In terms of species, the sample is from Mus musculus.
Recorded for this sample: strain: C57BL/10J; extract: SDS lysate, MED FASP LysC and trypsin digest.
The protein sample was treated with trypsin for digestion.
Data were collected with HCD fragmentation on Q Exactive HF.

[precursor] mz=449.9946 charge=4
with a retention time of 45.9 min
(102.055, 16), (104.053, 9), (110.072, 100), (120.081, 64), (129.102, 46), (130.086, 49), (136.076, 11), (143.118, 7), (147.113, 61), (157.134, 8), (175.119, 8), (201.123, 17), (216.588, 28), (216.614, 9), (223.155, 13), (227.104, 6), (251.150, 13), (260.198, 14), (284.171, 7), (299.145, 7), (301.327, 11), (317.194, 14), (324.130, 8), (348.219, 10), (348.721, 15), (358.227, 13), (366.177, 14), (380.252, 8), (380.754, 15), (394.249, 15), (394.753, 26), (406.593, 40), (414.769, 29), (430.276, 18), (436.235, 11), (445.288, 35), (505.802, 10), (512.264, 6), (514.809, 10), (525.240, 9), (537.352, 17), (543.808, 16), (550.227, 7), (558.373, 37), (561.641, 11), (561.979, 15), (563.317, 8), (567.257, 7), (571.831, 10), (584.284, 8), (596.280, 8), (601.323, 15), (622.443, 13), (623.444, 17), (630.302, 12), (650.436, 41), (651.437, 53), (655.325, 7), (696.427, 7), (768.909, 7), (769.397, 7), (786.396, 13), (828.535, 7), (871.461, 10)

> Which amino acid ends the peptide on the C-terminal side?
K, that is, lysine.

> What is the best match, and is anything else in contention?
NSRPEANEALERGLLK
Conf.: 0.99

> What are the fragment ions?
102.055 = Imm-E, 129.102 = y1-H2O, 130.086 = y1-NH3, 147.113 = y1, 260.198 = y2, 358.227 = y6^2, 414.769 = y7^2, 505.802 = y9-H2O^2, 514.809 = y9^2, 561.641 = y15^3, 561.979 = y15^3 13C, 563.317 = y10-NH3^2, 567.257 = b5-NH3, 571.831 = y10^2, 584.284 = b5, 655.325 = b6, 769.397 = b14^2, 828.535 = y7
Looks chimeric with: VRLPALHIAARK [z=3] - 445.288 = y4, 537.352 = b5, 558.373 = y5, 650.436 = b6